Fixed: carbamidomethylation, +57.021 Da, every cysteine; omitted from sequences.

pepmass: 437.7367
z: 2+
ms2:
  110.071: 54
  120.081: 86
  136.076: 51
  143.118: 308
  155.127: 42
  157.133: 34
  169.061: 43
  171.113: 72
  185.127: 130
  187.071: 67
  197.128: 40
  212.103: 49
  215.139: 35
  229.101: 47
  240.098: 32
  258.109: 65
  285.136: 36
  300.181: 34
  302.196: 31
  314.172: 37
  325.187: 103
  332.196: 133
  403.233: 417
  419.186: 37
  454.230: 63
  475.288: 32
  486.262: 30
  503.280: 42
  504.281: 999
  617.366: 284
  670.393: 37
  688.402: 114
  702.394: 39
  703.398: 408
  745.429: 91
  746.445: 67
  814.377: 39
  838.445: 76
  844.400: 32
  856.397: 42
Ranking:
1. EGALTAFR[Label:13C(6)15N(4)], probability 99%
PTMs: a heavy SILAC label on R8
Molecular formula: C32[13C]6H61N7[15N]4O12
Calculated monoisotopic mass: 873.4584 Da
Matched intensity: 61%
Backbone bonds with an ion: 7 of 7
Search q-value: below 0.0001
Neutral mass: 873.459 Da
Order not shown by the fragments: none
Matched peaks:
ion	m/z
Imm-F	120.081
b2-H2O	169.061
y1	185.127
b2	187.071
internal-LT-H2O	197.128
internal-LT	215.139
b3-H2O	240.098
b3	258.109
y5-H2O 2+	300.181
y2	332.196
y3	403.233
b5-H2O	454.230
y4	504.281
y5	617.366
y6-H2O	670.393
y6	688.402
y7	745.429

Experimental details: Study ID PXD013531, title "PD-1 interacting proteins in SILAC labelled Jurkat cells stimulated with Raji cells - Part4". The sample was obtained from Homo sapiens. The sample: strain: Jurkat T cells with heavy-labelled Raji B cells; material: PD-1-OST affinity-purified complexes from cell lysate; extract: Strep-Tactin affinity purification. The peptides come from proteins digested with trypsin. Source instrument: Orbitrap Fusion Lumos. Processing: isotope clusters collapsed and converted to charge 1; other peaks left as measured.